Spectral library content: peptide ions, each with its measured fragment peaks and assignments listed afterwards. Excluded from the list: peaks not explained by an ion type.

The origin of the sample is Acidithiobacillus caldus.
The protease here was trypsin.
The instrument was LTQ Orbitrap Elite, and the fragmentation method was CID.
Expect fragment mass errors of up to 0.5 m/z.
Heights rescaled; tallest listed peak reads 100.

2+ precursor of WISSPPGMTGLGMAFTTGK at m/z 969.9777
{535.3, 3%} [y(5)-18]
{733.6, 100%} [y(15)^2]
{777.2, 12%} [y(16)^2]
{812.4, 5%} [y(8)]
{820.7, 6%} [y(17)^2]
{856.5, 3%} [b(8)]
{939.5, 2%} [b(9)-18]
{982.6, 3%} [y(10)]
{1083.6, 6%} [y(11)]
{1084.7, 2%} [y(11) iso1]
{1127.7, 3%} [b(11)]
{1386.8, 2%} [b(14)]
{1465.8, 16%} [y(15)]
{1466.8, 11%} [y(15) iso1]
{1639.8, 4%} [y(17)]
{1640.9, 3%} [y(17) iso1]
Estimated confidence: confident, 99%